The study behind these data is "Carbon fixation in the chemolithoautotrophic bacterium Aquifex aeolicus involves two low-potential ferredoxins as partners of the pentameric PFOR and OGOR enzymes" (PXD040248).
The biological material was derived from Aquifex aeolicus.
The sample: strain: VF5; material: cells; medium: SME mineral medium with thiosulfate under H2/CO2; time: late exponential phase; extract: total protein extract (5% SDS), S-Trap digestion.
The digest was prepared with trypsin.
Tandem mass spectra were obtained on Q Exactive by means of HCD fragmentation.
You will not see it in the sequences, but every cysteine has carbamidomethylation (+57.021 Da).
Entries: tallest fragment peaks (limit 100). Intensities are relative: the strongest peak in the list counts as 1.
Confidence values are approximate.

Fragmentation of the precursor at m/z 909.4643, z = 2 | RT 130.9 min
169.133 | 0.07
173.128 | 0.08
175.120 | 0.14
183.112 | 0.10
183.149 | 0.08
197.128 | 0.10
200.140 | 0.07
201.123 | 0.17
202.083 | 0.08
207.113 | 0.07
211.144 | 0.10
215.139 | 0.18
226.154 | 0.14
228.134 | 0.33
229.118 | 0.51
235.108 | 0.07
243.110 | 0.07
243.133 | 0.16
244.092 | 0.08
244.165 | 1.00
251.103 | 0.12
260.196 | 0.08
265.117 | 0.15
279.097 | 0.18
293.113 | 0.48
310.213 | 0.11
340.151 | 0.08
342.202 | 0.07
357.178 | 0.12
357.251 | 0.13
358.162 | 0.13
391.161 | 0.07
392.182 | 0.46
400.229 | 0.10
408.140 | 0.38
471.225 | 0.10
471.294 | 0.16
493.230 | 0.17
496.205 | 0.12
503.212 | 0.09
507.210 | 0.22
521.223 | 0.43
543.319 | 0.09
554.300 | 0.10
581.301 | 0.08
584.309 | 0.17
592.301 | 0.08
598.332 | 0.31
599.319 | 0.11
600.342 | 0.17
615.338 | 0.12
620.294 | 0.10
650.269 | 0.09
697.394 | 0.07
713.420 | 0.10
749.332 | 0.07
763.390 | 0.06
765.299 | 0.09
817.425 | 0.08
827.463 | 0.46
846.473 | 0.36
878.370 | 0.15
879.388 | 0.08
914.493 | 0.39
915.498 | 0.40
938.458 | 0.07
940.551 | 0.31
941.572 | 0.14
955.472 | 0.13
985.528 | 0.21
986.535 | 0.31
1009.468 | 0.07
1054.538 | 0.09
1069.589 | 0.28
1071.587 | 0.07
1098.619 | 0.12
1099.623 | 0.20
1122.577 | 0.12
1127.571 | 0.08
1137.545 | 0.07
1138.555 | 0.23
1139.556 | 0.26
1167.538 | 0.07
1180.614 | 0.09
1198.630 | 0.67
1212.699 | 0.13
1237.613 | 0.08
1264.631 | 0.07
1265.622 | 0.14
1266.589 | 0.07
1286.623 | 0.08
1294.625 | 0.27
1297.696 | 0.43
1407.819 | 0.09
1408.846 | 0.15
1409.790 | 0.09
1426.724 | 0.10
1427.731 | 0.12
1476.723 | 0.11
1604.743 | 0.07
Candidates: {"IDYEVEEINLENIPK": "near certain, 99%"}
PTMs: none | Formula: C81H128N18O29 | Calculated monoisotopic mass: 1816.9095 Da | Precursor error: +2.5 ppm | Matched intensity: 43% | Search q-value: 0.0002 | Taxon: Aquifex aeolicus
Assignments:
- a2, 201.123
- y2-H2O, 226.154
- b2, 229.118
- y2, 244.165
- int. EVE-H2O, 340.151
- int. EIN, 357.178
- y3, 357.251
- int. EVE, 358.162
- b3, 392.182
- int. DYE, 408.140
- y4, 471.294
- a4, 493.230
- b4-H2O, 503.212
- int. DYEV, 507.210
- b4, 521.223
- a5, 592.301
- y5, 600.342
- b5, 620.294
- y6, 713.420
- b6, 749.332
- y7, 827.463
- b7, 878.370
- y8, 940.551
- y9, 1069.589
- y10-H2O, 1180.614
- y10, 1198.630
- y11, 1297.696
- y12, 1426.724
- y12 13C, 1427.731